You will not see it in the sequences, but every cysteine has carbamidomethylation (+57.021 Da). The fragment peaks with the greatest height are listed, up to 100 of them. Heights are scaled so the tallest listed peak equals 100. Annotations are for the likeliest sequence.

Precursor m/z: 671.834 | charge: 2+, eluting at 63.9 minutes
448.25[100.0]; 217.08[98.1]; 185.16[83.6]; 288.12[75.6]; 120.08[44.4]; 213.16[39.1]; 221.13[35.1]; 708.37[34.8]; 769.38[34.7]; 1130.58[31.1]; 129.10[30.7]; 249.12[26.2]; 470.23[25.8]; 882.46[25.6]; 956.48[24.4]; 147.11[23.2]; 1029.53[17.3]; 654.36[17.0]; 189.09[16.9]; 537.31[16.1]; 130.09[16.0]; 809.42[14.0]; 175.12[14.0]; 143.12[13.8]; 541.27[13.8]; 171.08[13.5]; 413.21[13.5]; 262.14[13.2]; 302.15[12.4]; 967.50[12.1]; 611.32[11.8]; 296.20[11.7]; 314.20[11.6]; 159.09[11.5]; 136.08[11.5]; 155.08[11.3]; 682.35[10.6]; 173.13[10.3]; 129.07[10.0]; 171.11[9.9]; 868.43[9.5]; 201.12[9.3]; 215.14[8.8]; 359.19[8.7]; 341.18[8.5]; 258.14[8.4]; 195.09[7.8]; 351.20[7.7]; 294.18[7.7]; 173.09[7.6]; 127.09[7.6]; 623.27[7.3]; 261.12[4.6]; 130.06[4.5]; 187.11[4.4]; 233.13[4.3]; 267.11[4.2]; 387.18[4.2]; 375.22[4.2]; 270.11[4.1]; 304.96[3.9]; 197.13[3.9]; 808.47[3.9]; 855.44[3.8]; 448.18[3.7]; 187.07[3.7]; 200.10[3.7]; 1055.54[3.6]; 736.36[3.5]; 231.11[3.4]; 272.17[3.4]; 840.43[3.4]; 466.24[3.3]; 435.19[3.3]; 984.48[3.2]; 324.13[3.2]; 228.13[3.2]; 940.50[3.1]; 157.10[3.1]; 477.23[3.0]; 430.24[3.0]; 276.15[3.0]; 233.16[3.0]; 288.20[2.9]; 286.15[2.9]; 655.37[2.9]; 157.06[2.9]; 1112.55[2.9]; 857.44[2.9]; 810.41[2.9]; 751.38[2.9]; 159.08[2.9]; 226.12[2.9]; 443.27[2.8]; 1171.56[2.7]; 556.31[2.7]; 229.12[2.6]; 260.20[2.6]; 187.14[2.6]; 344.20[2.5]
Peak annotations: y1 at 147.11 | y2 at 294.18 | y3 at 351.20 | y4 at 448.25 | y5 at 611.32 | y6 at 708.37 | y7 at 809.42 | y8 at 956.48 | b2 at 217.08 | b3 at 288.12 | b4 at 387.18 | y1-H2O at 129.10 | y1-NH3 at 130.09 | y4-H2O at 430.24 | y8-NH3 2+ at 470.23 | b3-H2O at 270.11 | a2 at 189.09 | a4 at 359.19 | int PG-CO at 127.09 | int AV-CO at 143.12 | int PG at 155.08 | int DA-CO at 159.08 | int AV at 171.11 | int DA at 187.07 | int FT-CO at 221.13 | int FT-H2O at 231.11 | int PY-CO at 233.13 | int FT at 249.12 | int PY at 261.12 | int PGF at 302.15 | immonium F at 120.08 | immonium Y at 136.08
Peptide: TDAVFTPYPGFK
Confidence: 0.99
Molecular formula: C65H91N13O18; Calculated monoisotopic mass: 1341.6605 Da; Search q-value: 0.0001; Source protein: MAP3K12-binding inhibitory protein 1 (Mbip, Q99LQ1); Observed mass: 1341.653 Da
Likely interfering peptide: VITFIDLAGHEK, charge 2, m/z 671.87; its peaks: b2 at 213.16 | y2 at 276.15 | b3 at 314.20 | y3 at 413.21 | y5 at 541.27 | y6 at 654.36 | y7 at 769.38 | y8 at 882.46 | y9 at 1029.53 | y10 at 1130.58

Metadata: This one is from Mus musculus. Conditions of this sample: material: male germ cells; fraction: fraction 3. Proteolysis: trypsin. Note that the data were acquired on Q Exactive HF with HCD fragmentation.